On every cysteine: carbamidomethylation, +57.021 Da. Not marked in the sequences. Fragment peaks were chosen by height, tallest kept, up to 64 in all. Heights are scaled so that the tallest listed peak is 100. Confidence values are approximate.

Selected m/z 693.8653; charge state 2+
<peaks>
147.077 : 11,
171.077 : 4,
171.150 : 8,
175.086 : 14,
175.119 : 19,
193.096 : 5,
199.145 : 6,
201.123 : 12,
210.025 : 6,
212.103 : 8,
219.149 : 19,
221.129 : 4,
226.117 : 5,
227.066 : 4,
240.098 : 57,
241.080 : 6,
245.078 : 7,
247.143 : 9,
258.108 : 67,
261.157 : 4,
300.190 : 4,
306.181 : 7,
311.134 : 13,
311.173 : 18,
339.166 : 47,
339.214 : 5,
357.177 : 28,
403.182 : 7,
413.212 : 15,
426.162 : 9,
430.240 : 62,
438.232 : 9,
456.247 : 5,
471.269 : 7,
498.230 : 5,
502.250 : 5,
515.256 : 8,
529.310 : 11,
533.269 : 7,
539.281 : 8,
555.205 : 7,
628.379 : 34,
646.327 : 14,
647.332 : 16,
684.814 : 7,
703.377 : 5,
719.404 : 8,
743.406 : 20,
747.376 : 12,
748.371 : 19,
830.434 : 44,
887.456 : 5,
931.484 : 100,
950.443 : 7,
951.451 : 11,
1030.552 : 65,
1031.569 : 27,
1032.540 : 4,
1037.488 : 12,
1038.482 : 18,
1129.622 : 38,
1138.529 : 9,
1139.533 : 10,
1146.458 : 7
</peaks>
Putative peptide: EQVVTSDVVPTGR
ID confidence: confident
Molecular formula: C58H99N17O22 | Monoisotopic mass: 1385.7151 Da | Precursor mass error: +0.7 ppm | Intensity explained: 64% | Protein's organism: Cupriavidus metallidurans | Order not shown by the fragments: E1-Q2, P10-G12
Fragment matches:
m/z 931.484: y9
m/z 258.108: b2
m/z 1030.552: y10
m/z 430.240: y4
m/z 240.098: b2-H2O
m/z 339.166: b3-H2O
m/z 830.434: y8
m/z 1129.622: y11
m/z 628.379: y6
m/z 357.177: b3
m/z 743.406: y7
m/z 175.119: y1
m/z 413.212: y4-NH3
m/z 201.123: int. VT
m/z 529.310: y5
m/z 438.232: b4-H2O
m/z 171.150: int. VV-CO
m/z 539.281: b5-H2O
m/z 306.181: y6-NH3^2
m/z 403.182: int. VTSD
m/z 241.080: b2-NH3
m/z 199.145: int. VV
m/z 456.247: b4
m/z 300.190: int. VVT

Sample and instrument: Organism(s): Cupriavidus metallidurans CH34. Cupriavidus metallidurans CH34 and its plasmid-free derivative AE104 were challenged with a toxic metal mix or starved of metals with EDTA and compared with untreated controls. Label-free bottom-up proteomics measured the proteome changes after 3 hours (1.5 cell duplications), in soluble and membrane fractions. Conditions of this sample: medium: Tris-buffered mineral salt medium with sodium gluconate. The proteins were cleaved with trypsin. Run on Orbitrap Exploris 480, fragmented with HCD.